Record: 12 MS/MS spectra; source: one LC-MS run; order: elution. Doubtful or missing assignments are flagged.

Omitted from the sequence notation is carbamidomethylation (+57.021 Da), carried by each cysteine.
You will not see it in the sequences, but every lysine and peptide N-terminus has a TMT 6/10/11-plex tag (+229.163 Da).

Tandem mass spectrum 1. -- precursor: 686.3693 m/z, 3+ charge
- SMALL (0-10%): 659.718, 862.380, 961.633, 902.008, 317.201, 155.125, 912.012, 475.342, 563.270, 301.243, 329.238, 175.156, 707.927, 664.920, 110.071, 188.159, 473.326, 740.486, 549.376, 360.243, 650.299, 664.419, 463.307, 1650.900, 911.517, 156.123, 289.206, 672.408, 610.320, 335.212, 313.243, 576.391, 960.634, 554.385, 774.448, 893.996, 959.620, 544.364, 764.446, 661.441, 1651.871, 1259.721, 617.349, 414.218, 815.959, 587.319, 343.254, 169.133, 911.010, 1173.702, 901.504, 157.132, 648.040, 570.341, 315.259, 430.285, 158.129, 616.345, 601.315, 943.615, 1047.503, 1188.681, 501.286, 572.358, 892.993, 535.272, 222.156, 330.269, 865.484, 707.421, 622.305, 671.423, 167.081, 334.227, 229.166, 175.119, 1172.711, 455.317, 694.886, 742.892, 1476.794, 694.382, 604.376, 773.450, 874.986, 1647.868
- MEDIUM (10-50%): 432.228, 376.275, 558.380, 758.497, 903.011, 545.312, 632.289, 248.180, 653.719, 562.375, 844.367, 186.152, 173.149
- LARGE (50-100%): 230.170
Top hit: S[Phospho]N[Deamidated]MSPDKPVSVK (fairly high)
Modified residues: phosphorylation on S1 and deamidation on N2
Theoretical neutral mass: 2056.0884 Da
Mass error: -1.1 ppm
Neutral mass: 2056.086 Da
Stretches of unproven order: S1-N2, P5-D6
Peak annotations: 230.170 is intact tag, 376.275 is y1, 414.218 is b2-H3PO4, 475.342 is y2, 544.364 is y3-H2O, 549.376 is y6-H2O++, 554.385 is internal-KPV, 558.380 is y6++, 562.375 is y3, 570.341 is internal-PDK, 601.315 is b7-H3PO4++, 632.289 is b4-H3PO4, 650.299 is b7++, 661.441 is y4, 664.419 is y8++, 664.920 is y8++ isotope, 707.927 is y9++, 740.486 is y5-H2O, 742.892 is b10-H3PO4++, 758.497 is y5, 764.446 is y10-H2O++, 773.450 is y10++, 844.367 is b6-H3PO4

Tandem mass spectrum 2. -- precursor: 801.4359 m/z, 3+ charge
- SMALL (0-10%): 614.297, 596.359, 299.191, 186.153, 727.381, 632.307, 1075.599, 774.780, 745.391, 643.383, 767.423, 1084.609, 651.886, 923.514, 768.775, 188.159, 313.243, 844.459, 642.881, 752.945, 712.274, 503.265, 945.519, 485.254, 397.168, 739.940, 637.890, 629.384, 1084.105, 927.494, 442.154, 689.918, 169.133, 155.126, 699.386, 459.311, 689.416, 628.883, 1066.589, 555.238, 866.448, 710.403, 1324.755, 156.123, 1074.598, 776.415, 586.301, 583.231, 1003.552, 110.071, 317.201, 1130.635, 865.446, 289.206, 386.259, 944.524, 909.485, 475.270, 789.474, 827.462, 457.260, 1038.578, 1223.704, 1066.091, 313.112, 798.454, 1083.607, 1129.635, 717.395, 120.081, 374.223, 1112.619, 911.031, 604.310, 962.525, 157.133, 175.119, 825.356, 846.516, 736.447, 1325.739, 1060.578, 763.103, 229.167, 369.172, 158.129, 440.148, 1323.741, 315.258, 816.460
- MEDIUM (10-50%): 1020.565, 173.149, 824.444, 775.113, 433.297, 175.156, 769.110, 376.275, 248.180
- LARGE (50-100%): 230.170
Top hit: S[Phospho]GEELVTKPVGGNYGK (fairly high)
Modified residues: phosphorylation on S1
Theoretical neutral mass: 2401.2863 Da
Mass error: -0.2 ppm
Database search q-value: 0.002
Neutral mass: 2401.286 Da
Cleavage: one end was not made by the enzyme
Stretches of unproven order: G2-E3
Peak annotations: 230.170 is intact tag, 369.172 is a1, 376.275 is y1, 397.168 is b1, 433.297 is y2, 485.254 is b3-H3PO4, 555.238 is a3, 583.231 is b3, 596.359 is y3, 614.297 is b4-H3PO4, 642.881 is b8-H3PO4++, 643.383 is b8-H3PO4++ isotope, 689.416 is y9++, 689.918 is y9++ isotope, 710.403 is y4, 712.274 is b4, 727.381 is b5-H3PO4, 739.940 is y10++, 767.423 is y5, 768.775 is precursor-H3PO4+++, 769.110 is precursor-H3PO4+++ isotope, 789.474 is y11++, 824.444 is y6, 825.356 is b5, 923.514 is y7, 927.494 is b7-H3PO4, 1020.565 is y8

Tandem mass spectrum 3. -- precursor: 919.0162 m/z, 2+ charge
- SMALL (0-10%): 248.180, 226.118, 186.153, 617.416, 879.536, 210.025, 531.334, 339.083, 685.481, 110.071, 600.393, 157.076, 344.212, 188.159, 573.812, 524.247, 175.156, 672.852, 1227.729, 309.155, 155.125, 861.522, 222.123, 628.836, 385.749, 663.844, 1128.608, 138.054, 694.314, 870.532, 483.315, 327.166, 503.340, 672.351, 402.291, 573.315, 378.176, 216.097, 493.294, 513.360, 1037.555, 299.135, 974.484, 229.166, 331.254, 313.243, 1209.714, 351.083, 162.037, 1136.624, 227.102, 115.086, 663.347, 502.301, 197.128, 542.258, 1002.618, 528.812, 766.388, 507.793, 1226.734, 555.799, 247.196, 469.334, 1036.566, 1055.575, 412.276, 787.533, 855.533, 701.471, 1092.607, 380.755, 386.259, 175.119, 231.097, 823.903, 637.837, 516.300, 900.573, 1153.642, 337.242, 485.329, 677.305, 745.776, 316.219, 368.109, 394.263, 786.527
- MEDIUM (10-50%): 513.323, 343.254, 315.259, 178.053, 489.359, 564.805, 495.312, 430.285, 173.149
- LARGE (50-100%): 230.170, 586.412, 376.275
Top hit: IST[Phospho]PQTNTVPIK (medium); or ISTPQT[Phospho]NTVPIK (very low)
The fragments leave the site open.
Protein match: WW domain-containing adapter protein with coiled-coil (WAC, Q9BTA9)
Neutral mass: 1836.018 Da
Peak annotations (first sequence): 230.170 is intact tag, 309.155 is internal-PQT-H2O, 315.259 is a1, 327.166 is internal-PQT, 343.254 is b1, 376.275 is y1, 402.291 is a2, 412.276 is b2-H2O, 430.285 is b2, 489.359 is y2, 513.323 is b3-H3PO4, 542.258 is internal-PQTNT, 586.412 is y3, 685.481 is y4, 786.527 is y5, 900.573 is y6, 1153.642 is b9-H3PO4, 1226.734 is y9

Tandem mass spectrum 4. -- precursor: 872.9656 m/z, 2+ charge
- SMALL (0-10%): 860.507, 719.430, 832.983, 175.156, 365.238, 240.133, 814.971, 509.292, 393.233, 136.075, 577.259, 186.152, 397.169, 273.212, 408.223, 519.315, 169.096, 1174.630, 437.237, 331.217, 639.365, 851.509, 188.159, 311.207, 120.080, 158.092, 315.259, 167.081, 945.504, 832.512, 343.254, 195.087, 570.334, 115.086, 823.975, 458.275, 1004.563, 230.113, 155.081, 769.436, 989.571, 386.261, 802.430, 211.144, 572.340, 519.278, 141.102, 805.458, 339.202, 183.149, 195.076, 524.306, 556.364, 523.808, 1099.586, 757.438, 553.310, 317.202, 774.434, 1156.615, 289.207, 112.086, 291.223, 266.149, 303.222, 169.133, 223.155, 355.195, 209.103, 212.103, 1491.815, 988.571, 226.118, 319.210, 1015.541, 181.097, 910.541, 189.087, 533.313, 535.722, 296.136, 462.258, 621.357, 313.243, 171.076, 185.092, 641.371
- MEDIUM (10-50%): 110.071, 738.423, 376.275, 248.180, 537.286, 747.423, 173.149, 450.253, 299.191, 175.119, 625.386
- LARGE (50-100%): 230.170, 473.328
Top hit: YGSPLISGST[Phospho]PK (fairly high); or YGSPLISGS[Phospho]TPK (very low)
The fragments leave the site open.
Modified residues: phosphorylation on T10
Theoretical neutral mass: 1743.9214 Da
Mass error: -2.7 ppm
Protein match: Mediator of RNA polymerase II transcription subunit 1 (MED1, Q15648)
Neutral mass: 1743.917 Da
Cleavage: one end was not made by the enzyme
Stretches of unproven order: P4-L5, S7-G8, S9-T10
Peak annotations (first sequence): 136.075 is Imm-Y, 230.170 is intact tag, 355.195 is internal-GSPL, 365.238 is a1, 376.275 is y1, 393.233 is b1, 450.253 is b2, 473.328 is y2, 509.292 is a3, 519.278 is b3-H2O, 537.286 is b3, 556.364 is y3-H3PO4, 719.430 is a5, 747.423 is b5, 823.975 is precursor-H3PO4++, 832.512 is a6, 860.507 is b6, 1004.563 is b8, 1174.630 is b10-H3PO4

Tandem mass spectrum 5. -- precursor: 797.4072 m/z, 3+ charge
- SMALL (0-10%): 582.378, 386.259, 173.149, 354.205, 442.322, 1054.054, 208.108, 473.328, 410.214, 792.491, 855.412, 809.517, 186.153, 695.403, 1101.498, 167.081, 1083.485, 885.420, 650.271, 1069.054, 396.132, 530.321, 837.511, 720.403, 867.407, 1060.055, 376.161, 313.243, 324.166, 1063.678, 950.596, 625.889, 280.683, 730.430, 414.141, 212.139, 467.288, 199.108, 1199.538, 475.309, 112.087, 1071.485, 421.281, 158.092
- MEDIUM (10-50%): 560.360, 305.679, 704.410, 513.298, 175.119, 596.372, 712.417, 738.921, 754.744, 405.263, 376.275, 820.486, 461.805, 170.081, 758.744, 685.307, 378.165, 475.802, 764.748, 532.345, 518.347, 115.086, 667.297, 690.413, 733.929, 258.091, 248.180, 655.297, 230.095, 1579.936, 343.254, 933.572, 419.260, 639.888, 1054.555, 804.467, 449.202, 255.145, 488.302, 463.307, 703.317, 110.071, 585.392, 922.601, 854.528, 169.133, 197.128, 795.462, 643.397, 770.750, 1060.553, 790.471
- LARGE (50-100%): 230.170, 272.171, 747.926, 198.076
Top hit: GSRPPLILQSQ[Deamidated]S[Phospho]LPCSSPR (fairly high)
Modified residues: deamidation on Q11 and phosphorylation on S12
Theoretical neutral mass: 2389.2028 Da
Mass error: -1.3 ppm
Protein match: Nipped-B-like protein (NIPBL, Q6KC79)
Neutral mass: 2389.200 Da
Stretches of unproven order: G1-R3, P4-L6, S12-L13, P14-S17
Peak annotations: 112.087 is Imm-R-NH3, 158.092 is y1-NH3, 175.119 is y1, 230.170 is intact tag, 255.145 is y2-NH3, 272.171 is y2, 305.679 is b4-NH3++, 354.205 is b5-NH3++, 419.260 is b6++, 421.281 is internal-PPLI, 467.288 is b7-NH3++, 475.802 is b7++, 513.298 is b3-NH3, 530.321 is b3, 532.345 is b8++, 596.372 is b9++, 639.888 is b10++, 685.307 is y6-H2O, 695.403 is b11-H2O++, 703.317 is y6, 704.410 is b11++, 738.921 is b12-H3PO4++, 764.748 is precursor-H3PO4+++, 795.462 is b13-H3PO4++, 809.517 is a6, 820.486 is b6-NH3, 837.511 is b6, 885.420 is y8-H3PO4, 922.601 is a7, 933.572 is b7-NH3, 950.596 is b7, 1063.678 is b8, 1101.498 is y10-H3PO4

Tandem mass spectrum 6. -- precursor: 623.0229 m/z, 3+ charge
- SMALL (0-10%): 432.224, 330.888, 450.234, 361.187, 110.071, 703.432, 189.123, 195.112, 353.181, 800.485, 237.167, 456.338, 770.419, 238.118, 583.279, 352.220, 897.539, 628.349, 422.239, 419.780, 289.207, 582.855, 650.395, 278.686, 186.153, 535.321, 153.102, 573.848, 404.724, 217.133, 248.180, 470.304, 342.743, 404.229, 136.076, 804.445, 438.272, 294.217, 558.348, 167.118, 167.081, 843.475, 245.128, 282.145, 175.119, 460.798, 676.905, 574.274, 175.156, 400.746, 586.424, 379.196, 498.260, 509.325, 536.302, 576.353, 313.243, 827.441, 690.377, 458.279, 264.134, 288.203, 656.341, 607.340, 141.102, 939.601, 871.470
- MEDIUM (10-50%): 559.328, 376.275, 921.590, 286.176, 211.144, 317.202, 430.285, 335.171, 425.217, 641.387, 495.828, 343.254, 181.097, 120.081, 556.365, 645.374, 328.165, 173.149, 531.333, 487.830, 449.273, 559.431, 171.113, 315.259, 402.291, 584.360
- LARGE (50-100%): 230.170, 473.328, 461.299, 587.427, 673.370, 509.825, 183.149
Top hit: KPPGT[Phospho]PPPSALPLG (high)
Modified residues: phosphorylation on T5
Theoretical neutral mass: 1866.0422 Da
Mass error: +2.5 ppm
Protein match: Golgi reassembly-stacking protein 1 (GORASP1, Q9BQQ3)
Neutral mass: 1866.047 Da
Cleavage: one end was not made by the enzyme
Stretches of unproven order: P3-G4, T5-P7, P8-L11, L13-G14
Peak annotations: 171.113 is y2-H2O, 189.123 is y2, 230.170 is intact tag, 264.134 is internal-PPS-H2O, 282.145 is internal-PPS, 286.176 is y3, 294.217 is b1++, 342.743 is b2++, 353.181 is internal-PPSA, 379.196 is internal-PPPS, 419.780 is b4++, 450.234 is internal-PPPSA, 461.299 is b5-H3PO4++, 509.825 is b6-H3PO4++, 558.348 is b7-H3PO4++, 559.431 is a1, 587.427 is b1, 607.340 is b7++, 650.395 is b9-H3PO4++, 690.377 is b9-H2O++, 921.590 is b5-H3PO4

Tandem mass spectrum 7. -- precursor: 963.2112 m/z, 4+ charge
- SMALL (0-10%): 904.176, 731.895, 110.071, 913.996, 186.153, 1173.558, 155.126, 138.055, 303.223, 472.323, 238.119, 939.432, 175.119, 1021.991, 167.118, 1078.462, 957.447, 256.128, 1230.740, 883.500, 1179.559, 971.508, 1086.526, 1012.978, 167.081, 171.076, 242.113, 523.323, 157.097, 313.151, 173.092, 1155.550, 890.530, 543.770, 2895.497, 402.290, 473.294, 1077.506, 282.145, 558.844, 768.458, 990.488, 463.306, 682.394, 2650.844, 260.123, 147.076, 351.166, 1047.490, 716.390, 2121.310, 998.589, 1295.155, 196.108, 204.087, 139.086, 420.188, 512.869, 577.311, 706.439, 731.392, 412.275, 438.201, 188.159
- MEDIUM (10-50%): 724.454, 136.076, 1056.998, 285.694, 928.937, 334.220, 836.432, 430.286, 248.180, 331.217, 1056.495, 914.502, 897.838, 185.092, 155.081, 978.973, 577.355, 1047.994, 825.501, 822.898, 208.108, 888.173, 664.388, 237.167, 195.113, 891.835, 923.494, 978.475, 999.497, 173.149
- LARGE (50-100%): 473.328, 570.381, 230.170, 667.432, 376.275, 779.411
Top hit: TVFSN[Deamidated]GY[Phospho]SSPSMRPDVSSPPSSSSTATTGPPPK (fairly high)
Modified residues: deamidation on N5 and phosphorylation on Y7
Theoretical neutral mass: 3848.8222 Da
Mass error: -1.7 ppm
Protein match: Glucocorticoid receptor (NR3C1, P04150)
Neutral mass: 3848.816 Da
Stretches of unproven order: Y7-T27
Peak annotations: 136.076 is Imm-Y, 155.081 is internal-GP, 157.097 is internal-SP-CO, 167.081 is internal-SP-H2O, 167.118 is internal-PP-CO, 173.092 is internal-TA, 185.092 is internal-SP, 195.113 is internal-PP, 230.170 is intact tag, 237.167 is y2++, 238.119 is internal-TGP-H2O, 242.113 is internal-STA-H2O, 256.128 is internal-TGP, 260.123 is internal-STA, 282.145 is internal-SPP, 285.694 is y3++, 303.223 is a1, 331.217 is b1, 334.220 is y4++, 376.275 is y1, 402.290 is a2, 412.275 is b2-H2O, 430.286 is b2, 473.328 is y2, 570.381 is y3, 577.355 is b3, 664.388 is b4, 667.432 is y4, 724.454 is y5, 779.411 is b5, 825.501 is y6, 836.432 is b6

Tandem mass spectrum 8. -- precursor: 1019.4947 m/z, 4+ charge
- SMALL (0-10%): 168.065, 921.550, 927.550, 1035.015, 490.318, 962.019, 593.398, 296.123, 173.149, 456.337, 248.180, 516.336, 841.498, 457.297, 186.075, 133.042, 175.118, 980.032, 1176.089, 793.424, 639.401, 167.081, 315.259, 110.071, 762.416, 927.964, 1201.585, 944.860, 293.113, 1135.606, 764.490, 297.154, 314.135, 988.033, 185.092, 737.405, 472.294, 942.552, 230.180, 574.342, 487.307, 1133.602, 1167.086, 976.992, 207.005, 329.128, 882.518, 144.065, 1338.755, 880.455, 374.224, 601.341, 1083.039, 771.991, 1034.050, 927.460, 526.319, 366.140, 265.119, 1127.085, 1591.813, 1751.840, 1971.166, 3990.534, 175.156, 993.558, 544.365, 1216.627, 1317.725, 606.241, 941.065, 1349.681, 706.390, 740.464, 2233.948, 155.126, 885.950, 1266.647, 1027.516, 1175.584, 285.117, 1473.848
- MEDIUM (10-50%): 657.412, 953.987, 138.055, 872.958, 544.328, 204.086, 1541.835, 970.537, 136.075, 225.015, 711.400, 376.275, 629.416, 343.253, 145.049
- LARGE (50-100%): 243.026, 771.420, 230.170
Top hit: LNSLPSEYESGSACPAQTVHY[Phospho]RPINLSSSENK via the M+1 peak (fairly high); or LNSLPSEYESGSACPAQ[Deamidated]TVHY[Phospho]RPINLSSSENK (very low)
A deamidated peptide is hard to tell from a heavier isotope of the unmodified one.
Modified residues: phosphorylation on Y21
Theoretical neutral mass: 4072.9607 Da
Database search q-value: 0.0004
Protein match: Pleckstrin homology domain-containing family A member 5 (PLEKHA5, Q9HAU0)
Neutral mass: 4073.950 Da (M+1 peak)
Stretches of unproven order: P5-S6, E9-S10, G11-C14, P15-Q17, H20-Y21, P23-L26, S29-E30
Peak annotations (first sequence): 110.071 is Imm-H, 133.042 is Imm-C(cam), 136.075 is Imm-Y, 230.170 is intact tag, 296.123 is internal-PSE-H2O, 297.154 is internal-PAQ, 314.135 is internal-PSE, 315.259 is a1, 329.128 is internal-ACP, 343.253 is b1, 376.275 is y1, 457.297 is b2, 490.318 is y2, 516.336 is a3, 526.319 is b3-H2O, 544.328 is b3, 606.241 is internal-PSEYE, 629.416 is a4, 639.401 is b4-H2O, 657.412 is b4, 706.390 is y4, 737.405 is y11++, 793.424 is y5, 841.498 is b6, 880.455 is y6, 927.460 is y13++, 927.964 is y13++ isotope, 970.537 is b7, 976.992 is y14++, 1027.516 is y15++, 1083.039 is y16-NH3++, 1133.602 is b8, 1167.086 is y18-NH3++, 1175.584 is y18++, 1176.089 is y18++ isotope, 1317.725 is y10, 1349.681 is b10

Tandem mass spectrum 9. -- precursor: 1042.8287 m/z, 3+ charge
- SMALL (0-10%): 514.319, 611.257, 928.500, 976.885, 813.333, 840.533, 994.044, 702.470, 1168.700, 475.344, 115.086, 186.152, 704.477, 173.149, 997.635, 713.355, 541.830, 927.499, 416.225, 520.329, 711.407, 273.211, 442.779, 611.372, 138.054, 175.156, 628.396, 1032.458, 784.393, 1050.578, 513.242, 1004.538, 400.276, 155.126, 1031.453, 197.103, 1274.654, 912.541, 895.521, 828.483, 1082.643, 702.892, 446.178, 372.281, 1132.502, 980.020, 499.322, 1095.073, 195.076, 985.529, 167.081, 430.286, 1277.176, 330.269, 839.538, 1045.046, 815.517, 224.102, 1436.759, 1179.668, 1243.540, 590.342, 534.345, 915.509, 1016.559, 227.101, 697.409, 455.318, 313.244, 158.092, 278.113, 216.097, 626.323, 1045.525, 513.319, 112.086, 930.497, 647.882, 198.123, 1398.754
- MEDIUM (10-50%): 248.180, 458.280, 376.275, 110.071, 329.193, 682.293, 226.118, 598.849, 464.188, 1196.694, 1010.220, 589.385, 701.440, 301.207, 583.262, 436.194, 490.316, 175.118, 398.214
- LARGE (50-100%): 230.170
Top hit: RLELGNLGNPQMSQQTSCASLDS[Phospho]PGR via the M+1 peak (fairly high); or RLELGNLGNPQMSQQTSCAS[Phospho]LDSPGR via the M+1 peak (very low)
The fragments leave the site open.
Modified residues: phosphorylation on S23
Theoretical neutral mass: 3124.4634 Da
Protein match: Origin recognition complex subunit 1 (ORC1, Q13415)
Neutral mass: 3125.464 Da (M+1 peak)
Stretches of unproven order: R1-E3, L4-N6, P10-Q11, M12-S23, P24-G25
Peak annotations (first sequence): 112.086 is Imm-R-NH3, 158.092 is y1-NH3, 175.118 is y1, 230.170 is intact tag, 329.193 is y3, 398.214 is y4-H3PO4, 513.242 is y5-H3PO4, 513.319 is b7++, 541.830 is b8++, 590.342 is b9-NH3++, 598.849 is b9++, 611.372 is b3-NH3, 626.323 is y6-H3PO4, 628.396 is b3, 702.892 is b11-NH3++, 711.407 is b11++, 713.355 is y7-H3PO4, 784.393 is y8-H3PO4, 895.521 is b6-NH3, 912.541 is b6, 1031.453 is y10-H3PO4, 1032.458 is y10-H3PO4 isotope, 1082.643 is b8, 1132.502 is y11-H3PO4, 1168.700 is a9, 1179.668 is b9-NH3, 1196.694 is b9

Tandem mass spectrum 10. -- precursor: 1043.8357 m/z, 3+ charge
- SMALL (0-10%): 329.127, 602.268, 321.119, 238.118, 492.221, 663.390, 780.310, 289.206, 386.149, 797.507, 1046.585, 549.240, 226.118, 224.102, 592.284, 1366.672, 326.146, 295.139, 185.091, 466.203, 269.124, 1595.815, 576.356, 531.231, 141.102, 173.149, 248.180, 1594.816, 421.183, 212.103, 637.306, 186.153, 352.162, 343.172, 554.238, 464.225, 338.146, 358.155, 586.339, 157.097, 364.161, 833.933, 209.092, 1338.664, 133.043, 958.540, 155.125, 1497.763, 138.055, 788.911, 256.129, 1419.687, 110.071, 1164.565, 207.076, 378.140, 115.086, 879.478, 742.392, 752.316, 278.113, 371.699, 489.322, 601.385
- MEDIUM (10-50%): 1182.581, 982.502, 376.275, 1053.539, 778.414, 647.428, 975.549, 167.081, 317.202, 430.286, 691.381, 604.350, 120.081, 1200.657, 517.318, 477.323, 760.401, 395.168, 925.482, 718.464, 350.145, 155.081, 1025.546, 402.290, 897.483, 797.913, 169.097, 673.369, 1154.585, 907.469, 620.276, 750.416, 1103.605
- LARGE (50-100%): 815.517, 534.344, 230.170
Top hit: SISSSSFGAEPSAPGGGGS[Phospho]PGACPALGTK (high)
Modified residues: phosphorylation on S19
Theoretical neutral mass: 3128.4891 Da
Mass error: -1.2 ppm
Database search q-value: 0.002
Protein match: Reticulon-3 (RTN3, O95197)
Neutral mass: 3128.485 Da
Cleavage: one end was not made by the enzyme
Stretches of unproven order: P11-S12, A13-S19
Peak annotations: 120.081 is Imm-F, 133.043 is Imm-C(cam), 141.102 is internal-AP-CO, 155.081 is internal-PG, 157.097 is internal-PS-CO, 167.081 is internal-PS-H2O, 169.097 is internal-AP, 185.091 is internal-PS, 212.103 is internal-PGG, 226.118 is internal-APG, 230.170 is intact tag, 238.118 is internal-PSA-H2O, 256.129 is internal-PSA, 269.124 is internal-PGGG, 289.206 is a1, 317.202 is b1, 326.146 is internal-PGGGG, 329.127 is internal-ACP, 376.275 is y1, 386.149 is internal-PGAC, 402.290 is a2, 430.286 is b2, 477.323 is y2, 489.322 is a3, 517.318 is b3, 534.344 is y3, 554.238 is internal-PGACPA, 576.356 is a4, 586.339 is b4-H2O, 604.350 is b4, 647.428 is y4, 663.390 is a5, 673.369 is b5-H2O, 691.381 is b5, 718.464 is y5, 750.416 is a6, 760.401 is b6-H2O, 778.414 is b6, 797.507 is y6-H2O, 797.913 is y16-H3PO4++, 815.517 is y6, 897.483 is a7, 907.469 is b7-H2O, 925.482 is b7, 975.549 is y7, 982.502 is b8, 1025.546 is a9, 1046.585 is y8, 1053.539 is b9, 1103.605 is y9, 1154.585 is a10, 1164.565 is b10-H2O, 1182.581 is b10, 1200.657 is y10, 1338.664 is a12, 1366.672 is b12, 1419.687 is b13-H2O, 1497.763 is y15-H3PO4, 1594.816 is y16-H3PO4, 1595.815 is y16-H3PO4 isotope

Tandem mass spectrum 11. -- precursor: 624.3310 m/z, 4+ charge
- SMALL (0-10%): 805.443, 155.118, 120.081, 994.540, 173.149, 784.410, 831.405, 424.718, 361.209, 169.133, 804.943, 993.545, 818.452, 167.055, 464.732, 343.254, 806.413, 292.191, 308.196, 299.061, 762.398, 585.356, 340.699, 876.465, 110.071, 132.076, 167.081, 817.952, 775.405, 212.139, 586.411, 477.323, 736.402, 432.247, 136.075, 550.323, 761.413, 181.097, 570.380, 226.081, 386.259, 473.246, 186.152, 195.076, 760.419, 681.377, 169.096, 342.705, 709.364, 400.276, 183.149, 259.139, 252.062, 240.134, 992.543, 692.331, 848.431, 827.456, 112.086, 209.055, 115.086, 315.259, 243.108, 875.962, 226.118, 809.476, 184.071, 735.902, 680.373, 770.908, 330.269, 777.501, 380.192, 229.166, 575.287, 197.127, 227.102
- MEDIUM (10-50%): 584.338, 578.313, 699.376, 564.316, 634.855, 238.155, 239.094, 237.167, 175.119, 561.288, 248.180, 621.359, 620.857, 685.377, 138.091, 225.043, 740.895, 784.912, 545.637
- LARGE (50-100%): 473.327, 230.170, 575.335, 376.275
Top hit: MAEMRPPLIET[Phospho]SINQPK via the M+1 peak (fairly high); or MAEMRPPLIETS[Phospho]INQPK via the M+1 peak (very low)
The fragments leave the site open.
Modified residues: phosphorylation on T11
Theoretical neutral mass: 2492.2938 Da
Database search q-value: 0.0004
Protein match: Erbin (ERBIN, Q96RT1)
Neutral mass: 2493.295 Da (M+1 peak)
Stretches of unproven order: P7-L8, T11-Q15
Peak annotations (first sequence): 112.086 is Imm-R-NH3, 230.170 is intact tag, 237.167 is y2++, 308.196 is internal-PPL, 361.209 is b1, 376.275 is y1, 424.718 is b5++, 432.247 is b2, 464.732 is b6-NH3++, 473.246 is b6++, 473.327 is y2, 550.323 is internal-PPLIE, 561.288 is b3, 564.316 is y8-H3PO4++, 578.313 is b8++, 620.857 is y9-H3PO4++, 621.359 is y9-H3PO4++ isotope, 634.855 is b9++, 692.331 is b4, 699.376 is b10++, 740.895 is b11-H3PO4++, 784.410 is b12-H3PO4++, 784.912 is b12-H3PO4++ isotope, 831.405 is b5-NH3, 848.431 is b5

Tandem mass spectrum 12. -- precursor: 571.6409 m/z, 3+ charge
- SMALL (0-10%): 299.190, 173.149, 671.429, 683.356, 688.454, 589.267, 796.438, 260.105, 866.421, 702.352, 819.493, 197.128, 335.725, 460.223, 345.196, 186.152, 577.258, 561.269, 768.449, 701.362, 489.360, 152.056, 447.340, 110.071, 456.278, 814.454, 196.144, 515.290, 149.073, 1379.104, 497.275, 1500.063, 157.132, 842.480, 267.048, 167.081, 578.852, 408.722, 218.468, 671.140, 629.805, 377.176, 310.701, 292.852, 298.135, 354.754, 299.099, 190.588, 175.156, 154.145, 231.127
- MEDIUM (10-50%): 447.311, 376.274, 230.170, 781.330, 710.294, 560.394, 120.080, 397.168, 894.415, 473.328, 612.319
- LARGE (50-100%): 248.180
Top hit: S[Phospho]PTDALMQLAK (high)
Modified residues: phosphorylation on S1
Theoretical neutral mass: 1711.8986 Da
Mass error: +1.4 ppm
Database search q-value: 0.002
Protein match: Isoform 2 of Talin-1 (TLN1, Q9Y490-2)
Neutral mass: 1711.901 Da
Cleavage: one end was not made by the enzyme
Stretches of unproven order: P2-D4
Peak annotations: 230.170 is intact tag, 260.105 is internal-MQ, 376.274 is y1, 397.168 is b1, 447.311 is y2, 560.394 is y3, 577.258 is b3-H2O, 612.319 is b4-H3PO4, 671.429 is y4-NH3, 683.356 is b5-H3PO4, 688.454 is y4, 710.294 is b4, 781.330 is b5, 796.438 is b6-H3PO4, 819.493 is y5, 866.421 is a6, 894.415 is b6

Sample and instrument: Origin (species): Homo sapiens. Sample details: strain: HuCCT1; material: biliary tract cancer cells; extract: IMAC phosphopeptide enrichment. Protein digestion was performed with trypsin. Instrument: Q Exactive.